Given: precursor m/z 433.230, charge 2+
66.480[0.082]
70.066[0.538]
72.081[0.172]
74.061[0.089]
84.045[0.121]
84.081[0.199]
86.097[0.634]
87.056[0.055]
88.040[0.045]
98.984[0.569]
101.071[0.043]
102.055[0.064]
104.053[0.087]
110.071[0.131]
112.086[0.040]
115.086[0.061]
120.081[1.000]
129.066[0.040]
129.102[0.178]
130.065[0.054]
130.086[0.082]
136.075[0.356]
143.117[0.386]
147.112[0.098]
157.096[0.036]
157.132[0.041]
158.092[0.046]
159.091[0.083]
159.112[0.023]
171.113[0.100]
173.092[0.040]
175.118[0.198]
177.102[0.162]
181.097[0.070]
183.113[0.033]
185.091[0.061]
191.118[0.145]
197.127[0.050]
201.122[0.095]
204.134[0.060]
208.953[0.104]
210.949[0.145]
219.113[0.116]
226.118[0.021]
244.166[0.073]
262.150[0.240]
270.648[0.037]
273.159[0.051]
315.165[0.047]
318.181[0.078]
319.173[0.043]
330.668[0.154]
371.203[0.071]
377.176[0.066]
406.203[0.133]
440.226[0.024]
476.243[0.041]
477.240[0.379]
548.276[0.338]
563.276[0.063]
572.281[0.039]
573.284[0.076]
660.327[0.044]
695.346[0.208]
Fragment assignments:
| m/z | ion |
|---|---|
| 175.118 | y1 +R |
| 262.150 | y2 +S |
| 319.173 | y3 +G |
| 406.203 | y4 +S |
| 477.240 | y5 +A |
| 548.276 | y6 +A |
| 695.346 | y7 +F |
| 171.113 | b2 +GL |
| 318.181 | b3 +F |
| 158.092 | y1-NH3 |
| 371.203 | b4-H2O |
| 143.117 | a2 |
| 191.118 | internal FA-CO |
| 219.113 | internal FA |
| 86.097 | imm(L/I) |
| 112.086 | imm(R-NH3) |
| 120.081 | imm(F) |
Interpretation: GLFAASGSR 99%
PTMs: none | Protein match: E3 ubiquitin-protein ligase RLIM (Rlim, Q9WTV7) | Residues whose order the peaks leave open: G1-L2

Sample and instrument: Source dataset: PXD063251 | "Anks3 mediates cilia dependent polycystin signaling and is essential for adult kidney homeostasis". Material from Mus musculus was analysed. Conditions of this sample: strain: Pkd1 flox/flox; Pax8rtTA; TetOCre; material: primary kidney cell culture; extract: anti-Anks3 immunoprecipitate, 75 kDa gel band. The digest was prepared with trypsin. Data acquired on Q Exactive Plus.